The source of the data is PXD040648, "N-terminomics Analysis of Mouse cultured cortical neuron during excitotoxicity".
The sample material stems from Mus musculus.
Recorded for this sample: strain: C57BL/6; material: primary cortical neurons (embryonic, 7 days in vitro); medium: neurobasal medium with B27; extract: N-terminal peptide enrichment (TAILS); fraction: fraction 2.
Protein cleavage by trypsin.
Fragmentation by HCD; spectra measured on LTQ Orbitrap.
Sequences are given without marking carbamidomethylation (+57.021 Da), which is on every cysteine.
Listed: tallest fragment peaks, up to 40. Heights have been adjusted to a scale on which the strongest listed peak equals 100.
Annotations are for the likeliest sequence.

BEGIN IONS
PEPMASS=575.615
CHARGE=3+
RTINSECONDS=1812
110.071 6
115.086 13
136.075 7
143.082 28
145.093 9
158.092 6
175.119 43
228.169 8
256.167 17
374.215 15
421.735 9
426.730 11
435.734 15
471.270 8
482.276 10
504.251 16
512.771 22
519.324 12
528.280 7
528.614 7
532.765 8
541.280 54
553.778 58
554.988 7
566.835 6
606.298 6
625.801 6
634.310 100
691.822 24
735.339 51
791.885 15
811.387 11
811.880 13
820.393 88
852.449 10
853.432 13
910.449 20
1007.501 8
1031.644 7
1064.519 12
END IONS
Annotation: 175.119 [y1+ +R] | 374.215 [y3+ +AQ] | 512.771 [y10++] | 541.280 [y11++ +G] | 634.310 [y13++ +GE] | 691.822 [y14++ +D] | 735.339 [y15++ +S] | 791.885 [y16++ +L] | 820.393 [y17++ +G] | 143.082 [b2+ +(+28.03)-GG] | 256.167 [b3+ +L] | 158.092 [y1-NH3+] | 910.449 [y9-NH3+] | 1007.501 [y10-NH3+] | 504.251 [y10-NH3++] | 1064.519 [y11-NH3+] | 532.765 [y11-NH3++] | 625.801 [y13-NH3++] | 811.387 [y17-H2O++] | 811.880 [y17-NH3++] | 115.086 [a2+] | 228.169 [a3+]
What it could be:
* (+28.03)-GGLSDGEGPPGGRGEAQR	90%
Molecular formula: C69H113N25O27; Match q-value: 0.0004; Species: Mus musculus; Order not shown by the fragments: G6-E7, P9-E15, A16-Q17